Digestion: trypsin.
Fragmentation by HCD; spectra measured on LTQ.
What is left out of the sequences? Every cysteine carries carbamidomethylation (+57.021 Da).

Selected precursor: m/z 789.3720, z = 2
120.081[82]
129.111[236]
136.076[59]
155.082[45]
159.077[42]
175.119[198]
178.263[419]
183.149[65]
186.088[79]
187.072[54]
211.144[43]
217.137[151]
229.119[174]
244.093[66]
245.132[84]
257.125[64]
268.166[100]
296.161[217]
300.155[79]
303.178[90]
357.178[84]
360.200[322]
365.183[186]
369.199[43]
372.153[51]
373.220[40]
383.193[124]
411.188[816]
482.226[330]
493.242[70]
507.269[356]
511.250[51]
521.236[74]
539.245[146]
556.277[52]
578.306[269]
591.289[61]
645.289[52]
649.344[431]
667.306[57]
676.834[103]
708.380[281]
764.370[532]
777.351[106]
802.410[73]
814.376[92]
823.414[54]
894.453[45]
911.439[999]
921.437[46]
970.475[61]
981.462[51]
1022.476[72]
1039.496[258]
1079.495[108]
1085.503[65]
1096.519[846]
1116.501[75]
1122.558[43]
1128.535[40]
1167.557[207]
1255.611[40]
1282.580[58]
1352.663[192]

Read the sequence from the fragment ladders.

Converting the precursor at m/z 789.3720 (2+) to neutral mass gives 1576.729 Da.

From the C-terminus, the y series, with water plus one proton (19.018) as its origin:
y1 175.119: +156.101 = R
y? 303.178: +128.059 = a mass that would fit Q, or A + G
y? 360.200: +57.022 = G
y? 507.269: +147.069 = F
y? 578.306: +71.037 = A
y? 649.344: +71.038 = A
y? 764.370: +115.026 = D
y? 911.439: +147.069 = F
y? 1039.496: +128.057 = Q
y? 1096.519: +57.023 = G
y? 1167.557: +71.038 = A
y? 1282.580: +115.023 = D
From: last y ion; to: whole peptide (MH+); difference: 295.16 = unidentified residues

Series: b; read from: N-terminus; start: a proton (1.007):
b? 296.161: +295.154 = unidentified residues
b? 411.188: +115.027 = D
b? 482.226: +71.038 = A
b? 539.245: +57.019 = G
b? 667.306: +128.061 = Q
b? 814.376: +147.070 = F

These singly charged ions give only part of the sequence: <gap 295.154>DAGQFDAAFG<gap 128.059>R.

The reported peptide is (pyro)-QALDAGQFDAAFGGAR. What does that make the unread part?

Gap 295.154 -> (pyro)-QAL (295.153)
Gap 128.059 -> GA (128.059)
The peptide's calculated mass is 1576.727 Da.

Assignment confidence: 99%
Ion assignments: 120.081 is imm. F, 155.082 is a2, 159.077 is DA-CO internal, 175.119 is y1, 186.088 is GQ internal, 187.072 is DA internal, 229.119 is LD internal, 244.093 is DAG internal, 257.125 is AGQ internal, 268.166 is a3, 296.161 is b3, 300.155 is ALD internal, 303.178 is y3, 357.178 is LDAG internal, 360.200 is y4, 372.153 is DAGQ internal, 383.193 is a4, 411.188 is b4, 482.226 is b5, 507.269 is y5, 511.250 is y10-H2O++, 521.236 is b6-H2O, 539.245 is b6, 578.306 is y6, 649.344 is y7, 667.306 is b7, 764.370 is y8, 814.376 is b8, 911.439 is y9, 1022.476 is y10-NH3, 1039.496 is y10, 1079.495 is y11-NH3, 1096.519 is y11, 1167.557 is y12, 1282.580 is y13
Likely also present: MLAEINVAATPGLDFDPLEGHR [z=3] - 245.132 is b2, 369.199 is y3, 708.380 is y6, 970.475 is y8, 1085.503 is y9, 1255.611 is y11, 1352.663 is y12